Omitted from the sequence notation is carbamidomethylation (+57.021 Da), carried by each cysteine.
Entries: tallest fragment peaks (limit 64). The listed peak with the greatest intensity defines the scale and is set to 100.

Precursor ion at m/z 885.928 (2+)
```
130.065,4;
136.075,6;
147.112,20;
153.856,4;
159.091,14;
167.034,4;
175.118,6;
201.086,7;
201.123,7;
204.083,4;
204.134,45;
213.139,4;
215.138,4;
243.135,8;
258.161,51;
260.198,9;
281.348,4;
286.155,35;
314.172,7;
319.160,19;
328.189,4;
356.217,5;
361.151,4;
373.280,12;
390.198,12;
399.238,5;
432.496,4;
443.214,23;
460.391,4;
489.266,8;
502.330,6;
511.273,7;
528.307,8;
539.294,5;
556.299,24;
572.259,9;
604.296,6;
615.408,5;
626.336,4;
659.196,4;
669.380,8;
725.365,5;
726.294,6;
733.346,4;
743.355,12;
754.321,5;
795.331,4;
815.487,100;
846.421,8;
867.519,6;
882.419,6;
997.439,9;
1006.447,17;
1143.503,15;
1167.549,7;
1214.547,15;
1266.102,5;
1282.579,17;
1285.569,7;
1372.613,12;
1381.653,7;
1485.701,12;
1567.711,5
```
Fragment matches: 147.112 is y1 +K; 204.134 is y2 +G; 319.160 is y3 +D; 390.198 is y4 +A; 489.266 is y5 +V; 604.296 is y6 +D; 733.346 is y7 +E; 846.421 is y8 +L; 1006.447 is y9 +C; 1143.503 is y10 +H; 572.259 is y10^2; 1214.547 is y11 +A; 1285.569 is y12 +A; 1372.613 is y13 +S; 1485.701 is y14 +L; 743.355 is y14^2; 286.155 is b2 +WV; 399.238 is b3 +L; 1167.549 is b10; 1282.579 is b11 +D; 1381.653 is b12 +V; 1567.711 is b14 +AD; 539.294 is b5-18; 258.161 is a2; 201.123 is internal-LS; 215.138 is internal-LE-28; 243.135 is internal-LE; 159.091 is imm(W)
Rank 1: WVLSAAHCLEDVADGK, 99%
PTMs: only the fixed ones; Elemental formula: C77H119N21O25S; Theoretical neutral mass: 1769.8407 Da; Matched intensity: 54%; Bonds covered: 14 of 15; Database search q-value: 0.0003; Neutral mass: 1769.841 Da; Stretches of unproven order: W1-V2

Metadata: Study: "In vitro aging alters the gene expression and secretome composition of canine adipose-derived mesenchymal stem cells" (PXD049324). Taxonomy: Canis lupus familiaris. The sample: strain: adipose-derived mesenchymal stem cells; material: secretome (conditioned culture medium); health: healthy donor; medium: serum-free DMEM low glucose, 48 h; extract: TCA/deoxycholate protein precipitation, trypsin digest. The protease used was trypsin. The measurements were made on Q Exactive Plus.